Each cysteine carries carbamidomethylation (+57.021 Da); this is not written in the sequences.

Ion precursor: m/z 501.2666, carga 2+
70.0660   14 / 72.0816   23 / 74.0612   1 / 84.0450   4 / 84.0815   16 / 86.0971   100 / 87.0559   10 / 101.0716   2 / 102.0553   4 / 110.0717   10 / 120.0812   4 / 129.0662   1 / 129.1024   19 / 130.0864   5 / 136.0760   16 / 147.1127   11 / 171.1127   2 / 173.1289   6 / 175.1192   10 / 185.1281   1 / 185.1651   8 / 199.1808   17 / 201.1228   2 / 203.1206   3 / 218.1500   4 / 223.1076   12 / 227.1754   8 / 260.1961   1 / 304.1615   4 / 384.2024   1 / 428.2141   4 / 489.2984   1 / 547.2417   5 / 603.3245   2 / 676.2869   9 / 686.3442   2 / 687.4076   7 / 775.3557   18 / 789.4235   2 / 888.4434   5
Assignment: ILVENEER, 99%
Modified residues: none
Elemental formula: C42H72N12O16
Error: -0.3 ppm
Share of listed intensity explained: 57%
Backbone bonds with an ion: 6 of 7
Observed mass: 1000.519 Da
Stretches of unproven order: N5-E6
Assignments: 175.1192 is y1 +R; 304.1615 is y2 +E; 547.2417 is y4 +NE; 676.2869 is y5 +E; 775.3557 is y6 +V; 888.4434 is y7 +L; 227.1754 is b2 +IL; 199.1808 is a2; 72.0816 is Imm-V; 84.0450 is Imm-E-H2O; 86.0971 is Imm-L/I; 87.0559 is Imm-N; 102.0553 is Imm-E

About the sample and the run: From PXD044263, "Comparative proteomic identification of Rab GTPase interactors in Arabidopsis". Sample source (organism): Arabidopsis thaliana. Digested with trypsin. Source instrument: Q Exactive.